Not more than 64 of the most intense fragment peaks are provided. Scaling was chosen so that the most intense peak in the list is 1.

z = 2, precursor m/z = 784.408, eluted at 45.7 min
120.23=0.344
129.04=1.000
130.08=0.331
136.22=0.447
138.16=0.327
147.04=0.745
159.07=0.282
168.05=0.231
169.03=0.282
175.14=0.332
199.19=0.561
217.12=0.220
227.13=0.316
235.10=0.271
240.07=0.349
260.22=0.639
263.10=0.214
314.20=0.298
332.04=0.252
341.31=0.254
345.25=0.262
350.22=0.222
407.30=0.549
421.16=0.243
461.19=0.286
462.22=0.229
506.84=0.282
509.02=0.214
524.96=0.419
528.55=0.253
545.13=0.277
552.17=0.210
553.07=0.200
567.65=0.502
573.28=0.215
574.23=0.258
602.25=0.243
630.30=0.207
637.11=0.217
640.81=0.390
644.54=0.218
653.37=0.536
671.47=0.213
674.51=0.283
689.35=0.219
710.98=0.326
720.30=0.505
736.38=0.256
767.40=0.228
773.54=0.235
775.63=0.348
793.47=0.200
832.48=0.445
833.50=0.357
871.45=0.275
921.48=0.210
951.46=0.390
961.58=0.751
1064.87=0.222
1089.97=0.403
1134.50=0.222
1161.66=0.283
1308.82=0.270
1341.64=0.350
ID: FDSEKEGTGPIFIK, secure, 99%
Chemical formula: C72H110N16O23
Calculated mass: 1566.7930 Da
Explained intensity: 38%
Bonds covered: 12 of 13
Protein: Titin (TTN, Q8WZ42)
Location: 3494-3507
Residues the ladder does not order: E4-K5
Peak assignments: y1-H2O (129.04), y1 (147.04), a2 (235.10), y2 (260.22), b2 (263.10), b3 (350.22), y3 (407.30), b4-H2O (461.19), b10(2+) (524.96), y12-H2O(2+) (644.54), y12(2+) (653.37), y6 (674.51), y13(2+) (710.98), b6 (736.38), b7 (793.47), y8 (832.48), b9 (951.46), y9 (961.58), b11 (1161.66)

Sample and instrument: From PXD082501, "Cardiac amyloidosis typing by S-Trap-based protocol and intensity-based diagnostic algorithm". The specimen is from Homo sapiens. Recorded for this sample: material: endomyocardial biopsy, amyloid-rich microdissected area; clinical group: cardiac amyloidosis; extract: S-Trap tryptic digest. Peptides were produced with trypsin as the protease. Fragment spectra were generated by HCD and measured on Orbitrap Fusion. MS2 resolution: low (0.5 m/z tolerance).